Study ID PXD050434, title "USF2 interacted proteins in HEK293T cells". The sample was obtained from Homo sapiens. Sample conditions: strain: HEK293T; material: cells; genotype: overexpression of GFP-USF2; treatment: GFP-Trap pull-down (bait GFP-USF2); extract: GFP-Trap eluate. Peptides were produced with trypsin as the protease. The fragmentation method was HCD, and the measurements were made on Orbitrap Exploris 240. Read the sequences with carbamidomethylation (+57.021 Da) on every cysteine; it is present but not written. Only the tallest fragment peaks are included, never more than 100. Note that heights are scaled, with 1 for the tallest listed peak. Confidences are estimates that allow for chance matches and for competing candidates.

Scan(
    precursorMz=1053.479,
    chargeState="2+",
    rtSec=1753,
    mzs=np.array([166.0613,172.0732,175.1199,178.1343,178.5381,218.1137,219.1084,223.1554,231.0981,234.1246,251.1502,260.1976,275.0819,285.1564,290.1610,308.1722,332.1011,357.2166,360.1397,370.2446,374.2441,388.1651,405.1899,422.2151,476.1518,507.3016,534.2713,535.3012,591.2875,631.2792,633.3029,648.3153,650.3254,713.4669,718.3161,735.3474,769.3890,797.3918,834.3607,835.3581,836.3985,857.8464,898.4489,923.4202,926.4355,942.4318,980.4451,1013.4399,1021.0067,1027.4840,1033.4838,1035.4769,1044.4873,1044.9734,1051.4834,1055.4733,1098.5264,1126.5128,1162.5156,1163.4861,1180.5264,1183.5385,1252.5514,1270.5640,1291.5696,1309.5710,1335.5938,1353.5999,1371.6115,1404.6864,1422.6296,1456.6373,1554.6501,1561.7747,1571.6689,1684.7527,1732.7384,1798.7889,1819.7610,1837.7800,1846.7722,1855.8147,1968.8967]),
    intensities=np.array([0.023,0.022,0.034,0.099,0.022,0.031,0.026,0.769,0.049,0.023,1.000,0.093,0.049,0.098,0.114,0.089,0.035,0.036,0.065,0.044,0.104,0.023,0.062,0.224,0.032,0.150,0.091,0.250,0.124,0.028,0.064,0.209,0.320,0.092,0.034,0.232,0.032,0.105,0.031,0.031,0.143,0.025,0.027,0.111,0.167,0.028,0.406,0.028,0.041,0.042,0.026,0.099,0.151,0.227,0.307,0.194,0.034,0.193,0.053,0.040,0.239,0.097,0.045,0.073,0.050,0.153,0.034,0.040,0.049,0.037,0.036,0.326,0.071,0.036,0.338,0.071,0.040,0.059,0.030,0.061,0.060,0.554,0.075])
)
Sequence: HLGNIDFEEAGSTSGGCNLK 99%
Chemical formula: C87H136N26O33S | Share of listed intensity explained: 90% | From protein: Unconventional myosin-VI (MYO6, Q9UM54) | Location: 346-365
Assignments: {"172.0732": "internal GN", "223.1554": "a2", "251.1502": "b2", "260.1976": "y2", "275.0819": "internal CN", "285.1564": "internal LGN", "290.1610": "b3-H2O", "308.1722": "b3", "332.1011": "internal GCN", "357.2166": "y3-NH3", "374.2441": "y3", "388.1651": "internal CNL", "405.1899": "b4-NH3", "422.2151": "b4", "507.3016": "a5", "534.2713": "y4", "535.3012": "b5", "591.2875": "y5", "631.2792": "y6-NH3", "633.3029": "b6-NH3", "648.3153": "y6", "650.3254": "b6", "718.3161": "y7-NH3", "735.3474": "y7", "797.3918": "b7", "834.3607": "y16-NH3^2", "836.3985": "y8", "923.4202": "y9", "926.4355": "b8", "980.4451": "y10", "1027.4840": "a9", "1033.4838": "y11-H2O", "1044.4873": "p-H2O^2", "1044.9734": "p-NH3^2", "1051.4834": "y11", "1055.4733": "b9", "1098.5264": "a10", "1126.5128": "b10", "1162.5156": "y12-H2O", "1163.4861": "y12-NH3", "1180.5264": "y12", "1183.5385": "b11", "1252.5514": "b12-H2O", "1270.5640": "b12", "1291.5696": "y13-H2O", "1309.5710": "y13", "1353.5999": "b13-H2O", "1371.6115": "b13", "1456.6373": "y14", "1554.6501": "y15-NH3", "1571.6689": "y15", "1684.7527": "y16", "1732.7384": "b17", "1798.7889": "y17", "1837.7800": "y18-H2O", "1846.7722": "b18", "1855.8147": "y18", "1968.8967": "y19"}